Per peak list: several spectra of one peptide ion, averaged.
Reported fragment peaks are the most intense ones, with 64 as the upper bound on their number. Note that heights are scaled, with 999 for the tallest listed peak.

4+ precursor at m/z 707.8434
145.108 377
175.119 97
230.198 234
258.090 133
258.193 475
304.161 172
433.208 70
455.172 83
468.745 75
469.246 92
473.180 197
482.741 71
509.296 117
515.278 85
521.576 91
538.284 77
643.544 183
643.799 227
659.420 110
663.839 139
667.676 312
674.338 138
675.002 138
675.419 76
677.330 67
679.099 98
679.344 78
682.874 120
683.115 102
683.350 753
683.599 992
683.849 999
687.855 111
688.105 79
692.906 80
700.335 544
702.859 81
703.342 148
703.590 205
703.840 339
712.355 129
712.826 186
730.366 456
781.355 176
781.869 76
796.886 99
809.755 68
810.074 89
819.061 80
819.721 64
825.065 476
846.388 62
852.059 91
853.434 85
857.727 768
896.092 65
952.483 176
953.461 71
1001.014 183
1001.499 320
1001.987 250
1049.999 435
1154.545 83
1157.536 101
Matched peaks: y1 175.119; y2 304.161; y3 433.208; y12++ 712.826; y13++ 781.355; y18++ 1049.999; y18+++ 700.335; y20++ 1157.536; y22+++ 857.727; y22++++ 643.544; b1 258.193; b3 515.278; b5 730.366; b11++ 702.859; y12-H3PO4++ 663.839; y14-H3PO4++ 796.886; y15-H3PO4++ 853.434; y17-H3PO4++ 952.483; y18-H3PO4++ 1001.014; b5-H2O 712.355; a1 230.198; prec-H3PO4++++ 683.350; prec-H2O++++ 703.342; prec-NH3++++ 703.590; int. PC[Carbamidomethyl] 258.090; int. PC[Carbamidomethyl]SQ 473.180; int. PPTIE 538.284; cleaved tag 145.108; y22++++ isotope 643.799; prec-H3PO4++++ isotope 683.599; prec-H3PO4++++ 2nd isotope 683.849; prec-NH3++++ isotope 703.840; y13++ isotope 781.869; y18-H3PO4++ isotope 1001.499; y18-H3PO4++ 2nd isotope 1001.987
Best candidate: [iTRAQ4plex]-IPC[Carbamidomethyl]SQPPTIEHGSINLPRSS[Phospho]EER
Reliability: weak
Close rivals: [iTRAQ4plex]-IPC[Carbamidomethyl]SQPPTIEHGSINLPRS[Phospho]SEER (very weak); [iTRAQ4plex]-IPC[Carbamidomethyl]SQPPTIEHGS[Phospho]INLPRSSEER (very weak)
The doubt is over which residue is modified.
Protein: Complement factor H (Cfh, P06909) | Protein's organism: Mus musculus

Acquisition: The sample was sourced from Mus musculus. Note that fragmentation was by HCD.